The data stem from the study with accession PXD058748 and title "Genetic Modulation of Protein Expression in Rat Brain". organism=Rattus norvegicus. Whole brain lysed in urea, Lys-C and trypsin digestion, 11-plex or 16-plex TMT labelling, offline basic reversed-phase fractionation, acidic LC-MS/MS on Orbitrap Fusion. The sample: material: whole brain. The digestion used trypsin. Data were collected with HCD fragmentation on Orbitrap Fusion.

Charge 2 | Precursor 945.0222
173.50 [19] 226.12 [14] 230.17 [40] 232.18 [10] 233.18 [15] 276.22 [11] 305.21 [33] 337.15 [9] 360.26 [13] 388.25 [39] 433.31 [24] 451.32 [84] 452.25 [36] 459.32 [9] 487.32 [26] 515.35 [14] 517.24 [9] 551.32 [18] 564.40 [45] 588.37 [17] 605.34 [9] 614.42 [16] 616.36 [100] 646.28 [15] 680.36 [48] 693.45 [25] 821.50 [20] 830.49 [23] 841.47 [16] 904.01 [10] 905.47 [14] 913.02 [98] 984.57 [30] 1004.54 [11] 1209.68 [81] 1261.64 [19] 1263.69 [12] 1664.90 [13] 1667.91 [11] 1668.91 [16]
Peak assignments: 616.36: b3-CH4SO, 913.02: precursor-CH4SO++, 451.32: y1, 1209.68: y7, 680.36: b3, 564.40: y2, 452.25: b1, 305.21: whole tag, 984.57: y5, 487.32: b2-CH4SO, 693.45: y3, 433.31: y1-H2O, 821.50: y4, 1261.64: b8-CH4SO, 551.32: b2, 841.47: b5-CH4SO, 646.28: int PQYQE, 905.47: b5, 1004.54: b6-CH4SO, 517.24: int PQYQ, 605.34: y7++
ID: [TMTpro]-M[Oxidation]VEPQYQELK[TMTpro] [0.99]
Modified residues: a TMTpro tag on the N-terminus, oxidation on M1 and a TMTpro tag on K10; Explained intensity: 71%; From protein: Pirin (Pir, Q5M827); Protein positions: 126-135; Neutral mass: 1888.030 Da; Order not fixed by the main ion series: P4-Q5